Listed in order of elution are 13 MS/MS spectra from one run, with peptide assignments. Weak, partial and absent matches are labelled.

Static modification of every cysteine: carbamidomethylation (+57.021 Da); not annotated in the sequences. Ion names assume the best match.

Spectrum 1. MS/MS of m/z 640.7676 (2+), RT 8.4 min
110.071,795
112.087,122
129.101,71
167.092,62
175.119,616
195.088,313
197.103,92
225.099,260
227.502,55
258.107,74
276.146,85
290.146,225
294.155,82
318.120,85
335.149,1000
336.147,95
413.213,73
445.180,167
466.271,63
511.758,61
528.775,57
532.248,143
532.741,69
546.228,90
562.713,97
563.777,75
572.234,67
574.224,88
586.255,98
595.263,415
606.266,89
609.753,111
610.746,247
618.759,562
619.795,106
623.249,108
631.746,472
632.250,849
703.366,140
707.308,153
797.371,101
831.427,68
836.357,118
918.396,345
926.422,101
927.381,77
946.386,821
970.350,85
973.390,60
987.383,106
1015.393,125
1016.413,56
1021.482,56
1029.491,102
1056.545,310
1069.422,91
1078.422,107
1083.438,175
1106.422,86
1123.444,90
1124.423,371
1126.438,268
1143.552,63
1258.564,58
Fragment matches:
175.119 y1
335.149 y2
606.266 y5
707.308 y6
836.357 y7
987.383 y8
572.234 y10 2+
195.088 b2
294.155 b3
445.180 b4
574.224 b5
946.386 b9
1106.422 b10
318.120 y2-NH3
970.350 y8-NH3
1069.422 y9-NH3
1126.438 y10-NH3
276.146 b3-H2O
167.092 a2
546.228 a5
918.396 a9
1078.422 a10
632.250 p-NH3 2+
110.071 imm H
112.087 imm R-NH3
Matches:
1) HGVEETAAECR with a sodium ion in place of a proton (+21.982 Da); the site is not settled, very likely
Protein: 17beta-estradiol 17-dehydrogenase (HSD17B13, Q29RS1)

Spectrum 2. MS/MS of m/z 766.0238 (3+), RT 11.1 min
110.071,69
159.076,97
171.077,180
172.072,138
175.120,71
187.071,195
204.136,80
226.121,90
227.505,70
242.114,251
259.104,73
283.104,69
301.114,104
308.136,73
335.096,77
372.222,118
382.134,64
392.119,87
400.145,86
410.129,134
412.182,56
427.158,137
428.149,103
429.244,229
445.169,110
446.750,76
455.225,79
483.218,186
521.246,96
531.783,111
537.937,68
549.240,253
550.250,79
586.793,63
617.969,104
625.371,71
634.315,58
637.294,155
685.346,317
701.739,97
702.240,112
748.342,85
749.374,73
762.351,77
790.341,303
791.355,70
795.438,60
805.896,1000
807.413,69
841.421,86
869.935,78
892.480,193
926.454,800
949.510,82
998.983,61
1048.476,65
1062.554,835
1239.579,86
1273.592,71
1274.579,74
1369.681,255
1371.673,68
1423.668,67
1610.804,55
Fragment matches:
204.136 y2
372.222 y4
429.244 y5
625.371 y7
795.438 y9
892.480 y10
446.750 y10 2+
949.510 y11
1062.554 y12
531.783 y12 2+
1369.681 y15
685.346 y15 2+
749.374 y17 2+
1610.804 y18
805.896 y18 2+
841.421 y19 2+
869.935 y20 2+
926.454 y21 2+
187.071 b2
301.114 b3
445.169 b5
1423.668 y16-NH3
283.104 b3-H2O
427.158 b5-H2O
428.149 b5-NH3
159.076 a2
171.077 P(ox)G internal
172.072 NG internal
226.121 GPA internal
242.114 P(ox)GA internal
259.104 NGS internal
308.136 P(ox)GH internal
412.182 P(ox)GAP(ox)G internal
483.218 P(ox)GAP(ox)GA internal
549.240 P(ox)GAP(ox)GH internal
110.071 imm H
Matches:
1) GENGSP(ox)GAP(ox)GAP(ox)GHP(ox)GPP(ox)GPVGPAGK, likely

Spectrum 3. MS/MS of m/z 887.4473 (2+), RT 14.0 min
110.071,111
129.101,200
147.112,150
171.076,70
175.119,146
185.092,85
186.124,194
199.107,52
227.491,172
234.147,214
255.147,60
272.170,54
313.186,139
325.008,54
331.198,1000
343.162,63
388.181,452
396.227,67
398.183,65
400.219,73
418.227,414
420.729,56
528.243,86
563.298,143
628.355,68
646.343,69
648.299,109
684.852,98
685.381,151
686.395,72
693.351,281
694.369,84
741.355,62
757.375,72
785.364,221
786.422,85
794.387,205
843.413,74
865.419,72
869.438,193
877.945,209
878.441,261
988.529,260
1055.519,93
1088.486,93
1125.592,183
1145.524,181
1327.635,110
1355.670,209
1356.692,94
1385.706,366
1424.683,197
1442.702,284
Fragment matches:
147.112 y1
234.147 y2
331.198 y3
418.227 y4
628.355 y6
685.381 y7
786.422 y8
988.529 y10
1125.592 y11
563.298 y11 2+
1385.706 y13
693.351 y13 2+
794.387 y15 2+
186.124 b2
388.181 b4
648.299 b6
785.364 b7
1088.486 b10
1145.524 b11
1355.670 b13
1442.702 b14
129.101 y1-H2O
313.186 y3-H2O
400.219 y4-H2O
684.852 y13-NH3 2+
255.147 b3-H2O
1424.683 b14-H2O
877.945 p-H2O 2+
878.441 p-NH3 2+
185.092 SP internal
398.183 PYH internal
110.071 imm H
Matches:
1) GKSDPYHTTTGPLSPSK with an M+1 precursor, near certain
Calculated mass: 1771.8741 Da | Bond coverage: 11 of 16 | Protein: Gap junction alpha-1 protein (GJA1, P18246) | Residues whose order the peaks leave open: G1-K2, S3-D4, P5-Y6, P12-L13

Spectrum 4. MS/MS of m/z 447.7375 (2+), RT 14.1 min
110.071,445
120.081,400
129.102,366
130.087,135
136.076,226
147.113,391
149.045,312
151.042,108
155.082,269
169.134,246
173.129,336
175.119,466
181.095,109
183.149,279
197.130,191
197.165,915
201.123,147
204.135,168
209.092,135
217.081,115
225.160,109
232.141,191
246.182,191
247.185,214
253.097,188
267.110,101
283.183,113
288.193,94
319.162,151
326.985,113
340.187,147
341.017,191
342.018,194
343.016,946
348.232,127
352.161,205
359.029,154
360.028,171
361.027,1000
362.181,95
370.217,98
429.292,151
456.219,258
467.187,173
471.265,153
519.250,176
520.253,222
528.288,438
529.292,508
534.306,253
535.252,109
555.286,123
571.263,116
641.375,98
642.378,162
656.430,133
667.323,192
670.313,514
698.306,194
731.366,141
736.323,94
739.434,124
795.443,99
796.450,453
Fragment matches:
147.113 y1
204.135 y2
319.162 y3
456.219 y4
555.286 y5
670.313 y6
225.160 b2
340.187 b3
129.102 y1-H2O
130.087 y1-NH3
197.165 a2
352.161 DVH internal
467.187 DVHD internal
110.071 imm H
Matches:
1) (+26)-VVDVHDGK, very likely
Calculated mass: 893.4607 Da | Bond coverage: 6 of 7 | Protein: Keratin, type I cytoskeletal 14 (KRT14, P05785) | Residues whose order the peaks leave open: V1-V2

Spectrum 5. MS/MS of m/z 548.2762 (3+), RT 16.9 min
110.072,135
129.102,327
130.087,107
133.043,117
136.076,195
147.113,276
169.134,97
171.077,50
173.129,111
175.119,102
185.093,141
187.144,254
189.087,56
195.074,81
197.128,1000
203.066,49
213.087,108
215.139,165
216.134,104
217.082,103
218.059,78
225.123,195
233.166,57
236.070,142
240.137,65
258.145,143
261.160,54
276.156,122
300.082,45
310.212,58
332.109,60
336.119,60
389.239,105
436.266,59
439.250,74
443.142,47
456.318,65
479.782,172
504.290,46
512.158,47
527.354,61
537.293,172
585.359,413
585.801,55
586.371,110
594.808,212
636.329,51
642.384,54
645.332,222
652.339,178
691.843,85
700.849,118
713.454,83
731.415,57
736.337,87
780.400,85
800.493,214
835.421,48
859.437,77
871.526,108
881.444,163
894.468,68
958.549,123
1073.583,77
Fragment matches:
147.113 y1
276.156 y2
389.239 y3
585.359 y5
713.454 y6
800.493 y7
871.526 y8
436.266 y8 2+
958.549 y9
479.782 y9 2+
1073.583 y10
537.293 y10 2+
594.808 y11 2+
636.329 y12 2+
700.849 y13 2+
129.102 y1-H2O
130.087 y1-NH3
258.145 y2-H2O
585.801 y11-H2O 2+
691.843 y13-H2O 2+
225.123 b2-H2O
215.139 a2
310.212 PVL internal
443.142 ET(-h2o)DD internal
Matches:
1) ELET(-h2o)DDSASKPVLEK, long shot
2) ELE(-h2o)TDDSASKPVLEK, long shot
3) ELETD(-h2o)DSASKPVLEK, long shot
The site of the modification is ambiguous.
Protein: BPI fold containing family A, member 2C (BSP30C, Q0PH99)

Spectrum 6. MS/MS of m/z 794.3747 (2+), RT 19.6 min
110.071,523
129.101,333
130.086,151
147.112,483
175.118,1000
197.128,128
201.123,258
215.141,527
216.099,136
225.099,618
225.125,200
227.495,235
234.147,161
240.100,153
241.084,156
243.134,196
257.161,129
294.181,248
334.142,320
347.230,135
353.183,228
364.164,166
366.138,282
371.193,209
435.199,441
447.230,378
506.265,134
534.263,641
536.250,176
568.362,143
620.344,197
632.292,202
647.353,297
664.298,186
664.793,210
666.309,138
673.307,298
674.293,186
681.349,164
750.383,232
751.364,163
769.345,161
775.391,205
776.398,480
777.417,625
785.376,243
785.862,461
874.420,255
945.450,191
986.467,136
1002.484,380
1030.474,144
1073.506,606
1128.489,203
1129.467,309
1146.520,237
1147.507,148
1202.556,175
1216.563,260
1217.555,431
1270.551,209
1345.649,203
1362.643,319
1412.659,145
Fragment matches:
147.112 y1
536.250 y5
986.467 y9
1146.520 y10
1217.555 y11
243.134 b2
371.193 b3
673.307 b6
129.101 y1-H2O
130.086 y1-NH3
1128.489 y10-H2O
1129.467 y10-NH3
664.298 y12-H2O 2+
664.793 y12-NH3 2+
225.125 b2-H2O
353.183 b3-H2O
215.141 a2
785.376 p-H2O 2+
785.862 p-NH3 2+
110.071 imm H
Matches:
1) ELQACAQ(deam)LHGNSMK, likely
2) ELQACAQLHGNSMK with an M+1 precursor, long shot
The 1 Da shift has two readings: isotope or deamidation.
Protein: Keratin, type II cytoskeletal 78 (KRT78, A6QNX5)

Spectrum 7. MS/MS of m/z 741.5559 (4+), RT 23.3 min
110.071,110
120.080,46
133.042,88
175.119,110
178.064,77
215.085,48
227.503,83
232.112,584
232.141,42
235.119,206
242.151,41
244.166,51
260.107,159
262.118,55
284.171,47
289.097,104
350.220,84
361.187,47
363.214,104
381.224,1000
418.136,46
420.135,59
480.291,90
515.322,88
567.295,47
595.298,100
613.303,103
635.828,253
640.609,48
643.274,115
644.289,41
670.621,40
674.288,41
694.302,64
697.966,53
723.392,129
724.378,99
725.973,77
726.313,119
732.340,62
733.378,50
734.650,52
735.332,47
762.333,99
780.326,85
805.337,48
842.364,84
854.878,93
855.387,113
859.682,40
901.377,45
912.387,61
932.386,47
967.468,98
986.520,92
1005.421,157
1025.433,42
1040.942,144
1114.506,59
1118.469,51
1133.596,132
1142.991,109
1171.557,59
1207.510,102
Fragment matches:
175.119 y1
232.141 y2
643.274 y5
780.326 y6
854.878 y13 2+
912.387 y14 2+
1005.421 y16 2+
670.621 y16 3+
1040.942 y17 2+
694.302 y17 3+
1142.991 y19 2+
762.333 y19 3+
1207.510 y20 2+
805.337 y20 3+
901.377 y22 3+
260.107 b2
420.135 b3
133.042 a1
232.112 a2
418.136 CQE internal
110.071 imm H
120.080 imm F
855.387 y13 2+ M+1
Matches:
1) CVCQEGFAGEDCREPLCLHNCHGR with an M+2 precursor, very likely
2) CVCQ(deam)EGFAGEDCREPLCLHNCHGR with an M+1 precursor, long shot
The 1 Da shift has two readings: isotope or deamidation.
Calculated mass: 2960.1993 Da | Bond coverage: 12 of 23 | Protein: Tenascin (TNC, F1MRZ6) | Residues whose order the peaks leave open: C1-V2, G6-F7, G9-E10, C12-L18, N20-H22

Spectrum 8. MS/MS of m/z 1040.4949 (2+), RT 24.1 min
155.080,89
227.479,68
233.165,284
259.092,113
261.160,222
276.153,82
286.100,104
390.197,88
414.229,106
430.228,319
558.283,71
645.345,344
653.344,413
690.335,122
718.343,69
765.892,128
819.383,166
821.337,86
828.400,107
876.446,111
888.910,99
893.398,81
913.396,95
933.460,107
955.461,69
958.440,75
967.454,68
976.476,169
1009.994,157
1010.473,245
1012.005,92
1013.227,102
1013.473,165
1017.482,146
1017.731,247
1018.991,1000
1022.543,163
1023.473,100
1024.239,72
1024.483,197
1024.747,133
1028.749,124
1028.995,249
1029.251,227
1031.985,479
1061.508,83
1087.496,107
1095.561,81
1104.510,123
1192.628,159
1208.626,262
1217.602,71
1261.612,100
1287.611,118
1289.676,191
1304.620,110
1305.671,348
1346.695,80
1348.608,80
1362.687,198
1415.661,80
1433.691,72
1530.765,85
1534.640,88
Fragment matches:
276.153 y2
690.335 y5
819.383 y6
1217.602 y9
1304.620 y10
261.160 b2
390.197 b3
976.476 b8
1104.510 b9
1261.612 b10
967.454 b15 2+
1287.611 y10-NH3
1415.661 y11-NH3
958.440 b8-H2O
1087.496 b9-NH3
233.165 a2
1031.985 p-NH3 2+
Matches:
1) FLEEEQSLQR(cit)EREEEK, very likely
Calculated mass: 2078.9756 Da | Bond coverage: 10 of 15 | Protein: Trichohyalin (TCHH, A0A3Q1LZM5) | Residues whose order the peaks leave open: F1-L2, E4-Q6, R12-E14

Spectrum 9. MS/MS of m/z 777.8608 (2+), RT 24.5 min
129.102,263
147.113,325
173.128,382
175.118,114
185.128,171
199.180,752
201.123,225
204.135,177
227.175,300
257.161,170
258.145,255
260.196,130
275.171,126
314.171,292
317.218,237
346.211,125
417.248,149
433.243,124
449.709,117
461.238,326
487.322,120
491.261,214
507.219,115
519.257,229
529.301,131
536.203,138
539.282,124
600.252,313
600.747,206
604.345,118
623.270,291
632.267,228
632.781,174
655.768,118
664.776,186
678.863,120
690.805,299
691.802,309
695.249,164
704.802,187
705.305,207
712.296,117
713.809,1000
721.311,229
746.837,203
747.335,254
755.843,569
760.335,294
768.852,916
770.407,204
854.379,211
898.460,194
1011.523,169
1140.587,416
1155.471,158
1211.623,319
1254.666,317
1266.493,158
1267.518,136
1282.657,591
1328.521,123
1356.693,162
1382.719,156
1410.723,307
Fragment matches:
147.113 y1
539.282 y4
507.219 y8 2+
600.252 y10 2+
1328.521 y11
664.776 y11 2+
721.311 y12 2+
227.175 b2
695.249 b6
623.270 b11 2+
704.802 b12 2+
129.102 y1-H2O
655.768 y11-H2O 2+
199.180 a2
768.852 p-H2O 2+
705.305 b12 2+ M+1
Matches:
1) LLEGEDAHLTQYK with a calcium ion in place of two protons (+37.947 Da); the site is not settled, very likely

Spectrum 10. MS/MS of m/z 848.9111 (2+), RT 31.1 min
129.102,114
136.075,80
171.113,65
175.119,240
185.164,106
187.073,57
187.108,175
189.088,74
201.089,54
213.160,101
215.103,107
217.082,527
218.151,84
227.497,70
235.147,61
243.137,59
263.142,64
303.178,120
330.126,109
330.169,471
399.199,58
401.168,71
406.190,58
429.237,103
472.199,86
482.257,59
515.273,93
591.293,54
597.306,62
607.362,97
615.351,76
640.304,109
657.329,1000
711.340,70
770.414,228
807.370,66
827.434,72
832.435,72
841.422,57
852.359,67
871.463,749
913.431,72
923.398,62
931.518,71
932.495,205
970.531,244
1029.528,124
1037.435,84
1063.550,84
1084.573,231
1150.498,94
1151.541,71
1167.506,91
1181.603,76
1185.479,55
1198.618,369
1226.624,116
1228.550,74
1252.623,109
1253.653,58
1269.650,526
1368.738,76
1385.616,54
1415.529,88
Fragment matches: nothing assigned
Matches: no confident match

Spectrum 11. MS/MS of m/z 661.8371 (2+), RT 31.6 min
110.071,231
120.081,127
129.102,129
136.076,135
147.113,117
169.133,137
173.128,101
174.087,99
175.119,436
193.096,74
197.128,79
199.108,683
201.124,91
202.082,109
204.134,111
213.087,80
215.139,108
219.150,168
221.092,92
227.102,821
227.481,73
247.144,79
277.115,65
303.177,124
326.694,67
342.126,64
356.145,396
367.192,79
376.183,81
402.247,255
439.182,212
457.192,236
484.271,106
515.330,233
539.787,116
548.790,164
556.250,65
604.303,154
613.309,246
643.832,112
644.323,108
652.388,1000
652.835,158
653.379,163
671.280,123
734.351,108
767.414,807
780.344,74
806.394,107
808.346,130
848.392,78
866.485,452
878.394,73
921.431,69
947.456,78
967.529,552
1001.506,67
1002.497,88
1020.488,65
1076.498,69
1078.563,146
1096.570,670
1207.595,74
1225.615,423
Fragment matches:
175.119 y1
303.177 y2
402.247 y3
515.330 y4
652.388 y5
326.694 y5 2+
767.414 y6
866.485 y7
967.529 y8
484.271 y8 2+
1096.570 y9
548.790 y9 2+
1225.615 y10
613.309 y10 2+
227.102 b2
356.145 b3
457.192 b4
808.346 b7
921.431 b8
1078.563 y9-H2O
539.787 y9-H2O 2+
1207.595 y10-H2O
604.303 y10-H2O 2+
439.182 b4-H2O
1002.497 b9-H2O
199.108 a2
652.835 p-H2O 2+
173.128 TV-CO internal
201.124 TV internal
110.071 imm H
Matches:
1) PEETVDHIVQR, near certain
Calculated mass: 1321.6626 Da | Bond coverage: 10 of 10 | Protein: Sulfotransferase 1A1 (SULT1A1, P50227) | Residues whose order the peaks leave open: none

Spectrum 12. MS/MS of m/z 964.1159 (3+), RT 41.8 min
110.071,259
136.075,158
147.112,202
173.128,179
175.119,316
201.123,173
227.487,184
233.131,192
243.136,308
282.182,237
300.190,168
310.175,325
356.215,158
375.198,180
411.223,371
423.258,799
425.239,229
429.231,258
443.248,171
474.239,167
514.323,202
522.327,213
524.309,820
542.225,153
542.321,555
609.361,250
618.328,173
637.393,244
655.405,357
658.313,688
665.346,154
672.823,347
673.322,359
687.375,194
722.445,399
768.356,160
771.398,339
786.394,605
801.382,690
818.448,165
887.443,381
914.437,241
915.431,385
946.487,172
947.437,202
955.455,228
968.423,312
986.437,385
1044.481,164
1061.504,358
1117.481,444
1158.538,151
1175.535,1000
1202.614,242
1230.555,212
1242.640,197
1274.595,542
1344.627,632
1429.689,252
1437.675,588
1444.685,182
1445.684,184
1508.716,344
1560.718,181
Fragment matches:
175.119 y1
801.382 y8
915.431 y9
1344.627 y13
672.823 y13 2+
1445.684 y14
1560.718 y15
986.437 b9
1117.481 b10
1230.555 b11
968.423 b9-H2O
110.071 imm H
673.322 y13 2+ M+1
Matches:
1) SSQHSLCSVMIVDTPGFQNPEQGGSAR with an M+1 precursor, very likely
Calculated mass: 2888.3181 Da | Bond coverage: 9 of 26 | Protein: Unconventional myosin-XVIIIa (MYO18A, A0AAA9S813) | Residues whose order the peaks leave open: S1-V9, P15-Q18, P20-A26

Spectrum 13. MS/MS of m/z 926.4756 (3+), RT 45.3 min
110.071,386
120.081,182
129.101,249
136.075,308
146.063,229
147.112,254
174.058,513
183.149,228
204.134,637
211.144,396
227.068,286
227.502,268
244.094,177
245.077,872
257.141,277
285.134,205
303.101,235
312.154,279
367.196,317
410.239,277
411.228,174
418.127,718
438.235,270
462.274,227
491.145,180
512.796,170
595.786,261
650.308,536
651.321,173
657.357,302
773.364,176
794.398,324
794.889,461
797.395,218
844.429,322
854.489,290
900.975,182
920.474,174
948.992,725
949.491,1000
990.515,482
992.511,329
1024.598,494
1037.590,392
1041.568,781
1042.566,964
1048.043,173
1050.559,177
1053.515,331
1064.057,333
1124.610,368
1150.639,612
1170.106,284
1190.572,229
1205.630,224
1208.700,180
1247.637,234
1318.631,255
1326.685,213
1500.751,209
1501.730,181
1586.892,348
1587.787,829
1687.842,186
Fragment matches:
147.112 y1
204.134 y2
367.196 y3
438.235 y4
650.308 y6
797.395 y7
1053.515 y10
1190.572 y11
595.786 y11 2+
1318.631 y13
854.489 b10
1024.598 b12
512.796 b12 2+
1208.700 b14
1586.892 b18
990.515 b22 2+
1064.057 b23 2+
1170.106 b25 2+
1205.630 b26 2+
129.101 y1-H2O
920.474 p-NH3 3+
110.071 imm H
120.081 imm F
136.075 imm Y
Matches:
1) RLGALSGAGALGLASYGAHGAQFPDAYGK with an M+1 precursor, very likely
Calculated mass: 2775.4093 Da | Bond coverage: 12 of 28 | Protein: Transmembrane protein 256 (TMEM256, Q2KI29) | Residues whose order the peaks leave open: R1-A10, L11-G12, L13-A14, S15-Y16, G17-A18, G20-Q22, P24-D25

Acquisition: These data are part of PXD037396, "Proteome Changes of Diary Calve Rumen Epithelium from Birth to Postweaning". The origin of the sample is Bos taurus. Conditions of this sample: strain: Holstein; material: rumen epithelium. Proteins were proteolysed with trypsin. Fragment spectra were generated by HCD and measured on Q Exactive HF.